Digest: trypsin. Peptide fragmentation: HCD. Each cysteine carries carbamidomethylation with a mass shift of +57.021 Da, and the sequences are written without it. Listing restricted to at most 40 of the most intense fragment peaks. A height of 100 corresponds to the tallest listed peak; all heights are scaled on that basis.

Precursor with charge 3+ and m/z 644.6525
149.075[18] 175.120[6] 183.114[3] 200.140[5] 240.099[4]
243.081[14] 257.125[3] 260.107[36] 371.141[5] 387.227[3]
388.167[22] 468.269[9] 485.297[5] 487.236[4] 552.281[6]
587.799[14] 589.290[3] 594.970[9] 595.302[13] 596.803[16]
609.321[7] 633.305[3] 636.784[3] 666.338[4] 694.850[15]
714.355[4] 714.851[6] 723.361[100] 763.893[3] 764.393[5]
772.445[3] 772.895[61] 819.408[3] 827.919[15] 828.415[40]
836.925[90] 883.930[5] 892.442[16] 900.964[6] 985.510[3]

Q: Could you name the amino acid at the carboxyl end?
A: Arginine, written R.

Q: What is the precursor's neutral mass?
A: The neutral mass is 1930.936 Da, from (m/z − 1.00728) × 3.

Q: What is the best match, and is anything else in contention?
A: MQQVGGNSQTESSLPGRR
How sure: almost certain

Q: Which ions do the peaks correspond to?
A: {"y14 2+": 723.361, "y16 2+": 836.925, "y15 2+": 772.895, "y16-NH3 2+": 828.415, "b2": 260.107, "b3": 388.167, "y17-NH3 2+": 892.442, "y13 2+": 694.850, "y16-H2O 2+": 827.919, "b2-NH3": 243.081, "y4-NH3": 468.269, "y11 2+": 609.321, "y1": 175.120, "y14-NH3 2+": 714.851, "y4": 485.297, "y15-H2O 2+ iso1": 764.393, "b3-NH3": 371.141, "y12 2+": 666.338, "y14-H2O 2+": 714.355, "b4": 487.236, "y9-NH3": 985.510, "y7": 772.445, "internal-QQ": 257.125, "y15-H2O 2+": 763.893}

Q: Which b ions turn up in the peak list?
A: b2, b3 and b4.

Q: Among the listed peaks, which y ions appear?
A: y1, y4, y7, y11, y12, y13, y14, y15 and y16.

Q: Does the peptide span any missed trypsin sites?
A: Yes, 1; the enzyme did not cut after R17.